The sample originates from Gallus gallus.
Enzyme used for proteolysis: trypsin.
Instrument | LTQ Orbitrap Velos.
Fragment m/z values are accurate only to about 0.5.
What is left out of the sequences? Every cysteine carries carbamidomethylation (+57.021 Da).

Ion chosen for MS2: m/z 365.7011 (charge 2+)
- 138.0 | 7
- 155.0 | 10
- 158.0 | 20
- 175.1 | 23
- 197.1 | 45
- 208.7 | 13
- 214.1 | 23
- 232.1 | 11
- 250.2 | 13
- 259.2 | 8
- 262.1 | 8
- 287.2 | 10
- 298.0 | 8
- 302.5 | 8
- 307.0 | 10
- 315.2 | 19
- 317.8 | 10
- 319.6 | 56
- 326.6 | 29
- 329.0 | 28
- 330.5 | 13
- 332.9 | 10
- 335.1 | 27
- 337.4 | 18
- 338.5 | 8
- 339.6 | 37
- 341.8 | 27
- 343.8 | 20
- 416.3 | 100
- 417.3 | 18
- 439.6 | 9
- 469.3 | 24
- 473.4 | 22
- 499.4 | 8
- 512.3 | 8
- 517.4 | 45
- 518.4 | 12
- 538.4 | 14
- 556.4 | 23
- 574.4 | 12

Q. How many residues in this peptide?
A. It contains 7 residues.

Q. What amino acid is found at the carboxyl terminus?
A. Arginine, symbol R.

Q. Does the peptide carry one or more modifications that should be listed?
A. No, there is none to report.

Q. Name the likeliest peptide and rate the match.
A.
  GRTPGSR, probability 0.99

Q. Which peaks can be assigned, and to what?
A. y(1) at 175.1 | b(2)-NH3 at 197.1 | y(4)^2+ at 208.7 | b(2) at 214.1 | y(5)^2+ at 259.2 | y(2) at 262.1 | a(3) at 287.2 | b(3) at 315.2 | y(6)^2+ at 337.4 | y(4) at 416.3 | y(4) iso1 at 417.3 | b(5) at 469.3 | y(5)-H2O at 499.4 | y(5) at 517.4 | y(5) iso1 at 518.4 | b(6)-H2O at 538.4 | b(6) at 556.4

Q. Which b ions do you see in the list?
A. b2, b3, b5 and b6.

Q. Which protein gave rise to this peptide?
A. Lysozyme C (LYZ, P00698), residues 85 to 91.

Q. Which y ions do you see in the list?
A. y1, y2, y4, y5 and y6.

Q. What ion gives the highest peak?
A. Ion: y(4). m/z: 416.3. Corresponds to the last 4 residues (PGSR), charge 1+.